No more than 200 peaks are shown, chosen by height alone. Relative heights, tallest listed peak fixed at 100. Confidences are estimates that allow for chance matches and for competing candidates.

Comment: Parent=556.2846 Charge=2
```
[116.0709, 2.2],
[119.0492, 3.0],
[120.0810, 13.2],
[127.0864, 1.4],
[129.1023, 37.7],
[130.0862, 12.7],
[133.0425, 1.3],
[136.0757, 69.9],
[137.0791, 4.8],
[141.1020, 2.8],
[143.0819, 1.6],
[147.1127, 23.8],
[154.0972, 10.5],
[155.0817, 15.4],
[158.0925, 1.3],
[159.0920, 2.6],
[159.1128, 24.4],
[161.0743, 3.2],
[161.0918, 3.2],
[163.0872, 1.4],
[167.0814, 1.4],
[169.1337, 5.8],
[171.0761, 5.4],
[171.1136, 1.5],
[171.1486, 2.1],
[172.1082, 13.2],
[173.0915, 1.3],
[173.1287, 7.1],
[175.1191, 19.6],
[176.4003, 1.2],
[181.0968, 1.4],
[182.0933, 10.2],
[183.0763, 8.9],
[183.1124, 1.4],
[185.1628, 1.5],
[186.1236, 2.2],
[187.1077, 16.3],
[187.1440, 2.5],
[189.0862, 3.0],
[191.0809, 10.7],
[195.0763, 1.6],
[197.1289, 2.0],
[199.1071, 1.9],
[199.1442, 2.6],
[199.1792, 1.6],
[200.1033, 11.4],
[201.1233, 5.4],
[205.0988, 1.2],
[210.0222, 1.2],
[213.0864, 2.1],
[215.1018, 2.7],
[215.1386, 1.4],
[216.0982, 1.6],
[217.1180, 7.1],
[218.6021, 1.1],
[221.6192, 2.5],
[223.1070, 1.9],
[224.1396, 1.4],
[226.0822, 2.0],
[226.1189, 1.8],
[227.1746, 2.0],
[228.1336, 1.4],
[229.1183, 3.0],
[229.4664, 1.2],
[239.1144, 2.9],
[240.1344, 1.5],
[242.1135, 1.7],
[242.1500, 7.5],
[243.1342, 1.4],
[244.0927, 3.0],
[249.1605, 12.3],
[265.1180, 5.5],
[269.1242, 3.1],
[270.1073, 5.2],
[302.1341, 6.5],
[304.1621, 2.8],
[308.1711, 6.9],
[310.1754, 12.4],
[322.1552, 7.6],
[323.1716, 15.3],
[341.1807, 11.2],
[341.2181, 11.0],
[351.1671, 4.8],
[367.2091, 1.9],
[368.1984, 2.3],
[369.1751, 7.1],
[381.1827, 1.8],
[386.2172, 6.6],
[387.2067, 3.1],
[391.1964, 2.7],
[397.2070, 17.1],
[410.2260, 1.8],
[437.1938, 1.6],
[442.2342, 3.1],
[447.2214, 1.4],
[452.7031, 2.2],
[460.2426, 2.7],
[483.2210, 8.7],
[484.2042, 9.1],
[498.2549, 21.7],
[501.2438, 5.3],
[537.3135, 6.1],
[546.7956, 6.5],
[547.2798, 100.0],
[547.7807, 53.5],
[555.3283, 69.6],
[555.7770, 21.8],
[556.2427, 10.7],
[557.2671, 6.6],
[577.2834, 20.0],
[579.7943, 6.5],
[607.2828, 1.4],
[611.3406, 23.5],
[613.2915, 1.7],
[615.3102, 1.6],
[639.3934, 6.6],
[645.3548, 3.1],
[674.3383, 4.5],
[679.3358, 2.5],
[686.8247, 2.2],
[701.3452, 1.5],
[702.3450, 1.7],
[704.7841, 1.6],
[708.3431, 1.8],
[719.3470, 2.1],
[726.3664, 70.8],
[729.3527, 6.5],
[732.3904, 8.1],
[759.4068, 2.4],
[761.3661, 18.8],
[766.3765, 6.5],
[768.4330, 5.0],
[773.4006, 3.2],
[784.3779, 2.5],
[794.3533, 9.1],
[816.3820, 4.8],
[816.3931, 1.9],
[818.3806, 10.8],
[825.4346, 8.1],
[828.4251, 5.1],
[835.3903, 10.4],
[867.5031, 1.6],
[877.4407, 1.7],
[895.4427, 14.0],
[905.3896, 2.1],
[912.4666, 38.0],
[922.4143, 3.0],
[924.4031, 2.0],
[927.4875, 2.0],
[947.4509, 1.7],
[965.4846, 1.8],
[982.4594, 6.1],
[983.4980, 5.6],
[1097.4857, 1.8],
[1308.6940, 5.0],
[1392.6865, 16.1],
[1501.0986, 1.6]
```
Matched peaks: [(129.1023, "y1-H2O"), (130.0862, "y1-NH3"), (136.0757, "imm(Y)"), (137.0791, "imm(Y) M+1"), (147.1127, "y1"), (159.1128, "internal-SV-CO"), (161.0918, "internal-TS-CO"), (171.0761, "internal-TS-H2O"), (172.1082, "a2"), (182.0933, "b2-H2O"), (183.0763, "b2-NH3"), (187.1077, "internal-SV"), (187.1440, "internal-LT-CO"), (189.0862, "internal-TS"), (197.1289, "internal-LT-H2O"), (200.1033, "b2"), (201.1233, "internal-DL-CO"), (215.1018, "internal-VD"), (215.1386, "internal-LT"), (229.1183, "internal-DL"), (269.1242, "b3-H2O"), (270.1073, "b3-NH3"), (302.1341, "internal-SVD"), (310.1754, "y2"), (369.1751, "b4-NH3"), (397.2070, "y3"), (483.2210, "b5-H2O"), (484.2042, "b5-NH3"), (498.2549, "y4"), (547.2798, "parent-H2O²⁺"), (547.7807, "parent-H2O²⁺ M+1"), (611.3406, "y5"), (726.3664, "y6"), (784.3779, "b8-H2O"), (825.4346, "y7"), (895.4427, "y8-NH3"), (912.4666, "y8"), (947.4509, "b9-H2O"), (965.4846, "y9-H2O"), (983.4980, "y9")]
Putative peptide: QASVDLTSYK, firm, 99%
Modified residues: none | Elemental formula: C48H78N12O18 | Theoretical neutral mass: 1110.5557 Da | Intensity explained: 53% | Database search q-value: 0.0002 | Protein match: Uncharacterized protein (NEMVEDRAFT_v1g221912, A7T3R0) | Location: 4-13 | Protein's organism: Nematostella vectensis

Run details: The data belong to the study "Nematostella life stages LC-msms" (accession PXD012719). The sample was sourced from Nematostella vectensis. Digestion protease: trypsin. Acquisition was done on Q Exactive. The peak lists were processed by MaxQuant, which moves fragments of known charge to their 1+ m/z.